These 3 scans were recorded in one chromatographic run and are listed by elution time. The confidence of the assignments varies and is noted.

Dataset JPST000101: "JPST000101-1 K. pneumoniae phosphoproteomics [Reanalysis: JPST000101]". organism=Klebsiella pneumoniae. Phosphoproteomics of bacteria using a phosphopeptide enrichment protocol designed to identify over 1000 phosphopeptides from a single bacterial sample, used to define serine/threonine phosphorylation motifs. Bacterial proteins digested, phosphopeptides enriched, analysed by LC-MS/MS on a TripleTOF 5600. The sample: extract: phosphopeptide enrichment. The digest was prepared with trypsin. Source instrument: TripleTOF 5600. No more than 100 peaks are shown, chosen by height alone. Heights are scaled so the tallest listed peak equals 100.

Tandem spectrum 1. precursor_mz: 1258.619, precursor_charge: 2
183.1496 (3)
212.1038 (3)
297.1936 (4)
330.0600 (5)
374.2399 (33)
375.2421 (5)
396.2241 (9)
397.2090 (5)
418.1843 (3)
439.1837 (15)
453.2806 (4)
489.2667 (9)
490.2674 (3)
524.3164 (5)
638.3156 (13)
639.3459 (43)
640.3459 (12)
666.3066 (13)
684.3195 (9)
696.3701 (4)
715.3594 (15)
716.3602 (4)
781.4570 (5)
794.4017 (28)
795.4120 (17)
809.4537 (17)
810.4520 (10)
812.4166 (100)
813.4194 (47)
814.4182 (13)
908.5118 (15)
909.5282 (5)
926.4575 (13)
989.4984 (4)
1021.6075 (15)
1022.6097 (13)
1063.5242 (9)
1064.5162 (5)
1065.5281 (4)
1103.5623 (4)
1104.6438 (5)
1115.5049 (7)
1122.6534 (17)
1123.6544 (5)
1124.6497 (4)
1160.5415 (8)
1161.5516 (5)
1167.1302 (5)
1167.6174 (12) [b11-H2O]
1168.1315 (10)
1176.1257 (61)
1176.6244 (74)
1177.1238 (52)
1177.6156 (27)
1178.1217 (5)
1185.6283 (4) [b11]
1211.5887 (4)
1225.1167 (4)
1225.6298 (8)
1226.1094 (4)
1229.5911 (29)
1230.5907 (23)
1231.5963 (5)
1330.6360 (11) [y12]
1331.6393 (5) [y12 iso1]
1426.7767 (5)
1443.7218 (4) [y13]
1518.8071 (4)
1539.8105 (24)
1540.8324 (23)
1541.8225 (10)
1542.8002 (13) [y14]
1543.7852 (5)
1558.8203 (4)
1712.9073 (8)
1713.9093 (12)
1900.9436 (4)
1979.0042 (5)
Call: FDGPSLNNKVIYASNLSYQAGEK selected as M+1 [about even, 55%]; GYVQAMHLAWLQEMAGRQSSPR [less likely, 15%]

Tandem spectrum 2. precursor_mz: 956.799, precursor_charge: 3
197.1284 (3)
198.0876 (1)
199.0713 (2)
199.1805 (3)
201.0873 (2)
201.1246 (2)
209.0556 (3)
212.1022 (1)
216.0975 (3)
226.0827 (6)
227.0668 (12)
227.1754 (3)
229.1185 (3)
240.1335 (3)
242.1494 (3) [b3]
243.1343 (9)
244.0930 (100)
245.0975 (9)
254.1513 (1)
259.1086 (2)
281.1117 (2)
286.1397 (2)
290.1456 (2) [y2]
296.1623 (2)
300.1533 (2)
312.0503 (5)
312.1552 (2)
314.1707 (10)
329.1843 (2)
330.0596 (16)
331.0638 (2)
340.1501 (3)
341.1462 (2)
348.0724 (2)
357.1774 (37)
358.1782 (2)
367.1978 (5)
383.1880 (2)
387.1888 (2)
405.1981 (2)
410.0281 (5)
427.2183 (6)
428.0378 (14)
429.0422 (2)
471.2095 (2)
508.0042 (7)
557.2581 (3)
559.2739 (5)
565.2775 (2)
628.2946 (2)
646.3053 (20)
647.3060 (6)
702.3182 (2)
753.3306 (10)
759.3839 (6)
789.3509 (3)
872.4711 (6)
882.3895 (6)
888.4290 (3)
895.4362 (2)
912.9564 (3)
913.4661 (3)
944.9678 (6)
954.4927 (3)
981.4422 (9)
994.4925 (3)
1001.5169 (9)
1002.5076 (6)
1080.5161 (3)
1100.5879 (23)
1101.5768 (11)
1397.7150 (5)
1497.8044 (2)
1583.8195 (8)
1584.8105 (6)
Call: GALYPLFGGRQGAHSFPAGDGRATGHDR [less likely, 15%]; NEQDMAM(ox)AGALDGVFIPHLRGSGPPDR selected as M+1 [less likely, 10%]; NEQDM(ox)AMAGALDGVFIPHLRGSGPPDR selected as M+1 [less likely, 10%]

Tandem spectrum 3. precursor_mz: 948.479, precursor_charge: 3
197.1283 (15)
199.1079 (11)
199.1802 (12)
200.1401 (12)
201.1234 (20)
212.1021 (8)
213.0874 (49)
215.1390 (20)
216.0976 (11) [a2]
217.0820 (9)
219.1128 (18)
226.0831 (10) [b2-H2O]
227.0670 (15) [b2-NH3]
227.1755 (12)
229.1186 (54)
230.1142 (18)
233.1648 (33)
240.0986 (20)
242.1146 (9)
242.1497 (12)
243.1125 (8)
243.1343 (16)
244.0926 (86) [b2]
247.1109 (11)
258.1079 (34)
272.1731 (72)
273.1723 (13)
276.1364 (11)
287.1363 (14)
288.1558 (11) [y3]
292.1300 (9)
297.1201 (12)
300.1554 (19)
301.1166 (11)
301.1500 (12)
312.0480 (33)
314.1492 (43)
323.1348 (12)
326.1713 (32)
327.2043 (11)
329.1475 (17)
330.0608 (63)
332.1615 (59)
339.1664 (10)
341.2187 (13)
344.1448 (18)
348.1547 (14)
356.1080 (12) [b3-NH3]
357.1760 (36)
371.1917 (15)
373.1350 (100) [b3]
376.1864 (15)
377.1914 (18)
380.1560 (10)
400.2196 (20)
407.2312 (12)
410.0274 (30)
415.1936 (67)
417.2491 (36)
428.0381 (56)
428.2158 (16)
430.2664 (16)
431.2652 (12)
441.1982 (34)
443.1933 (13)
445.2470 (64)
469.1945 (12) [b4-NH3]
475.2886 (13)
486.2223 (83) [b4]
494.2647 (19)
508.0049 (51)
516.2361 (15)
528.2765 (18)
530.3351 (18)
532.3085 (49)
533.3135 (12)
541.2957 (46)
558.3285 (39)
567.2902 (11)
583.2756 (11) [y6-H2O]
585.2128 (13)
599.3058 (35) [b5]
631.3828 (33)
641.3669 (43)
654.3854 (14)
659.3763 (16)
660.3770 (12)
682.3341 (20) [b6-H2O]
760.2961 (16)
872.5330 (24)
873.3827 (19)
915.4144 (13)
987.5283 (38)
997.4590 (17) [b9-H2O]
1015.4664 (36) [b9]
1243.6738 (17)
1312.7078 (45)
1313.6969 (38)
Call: DQELLTEDALDDLIPSFLLTGQQTPA [about even, 60%]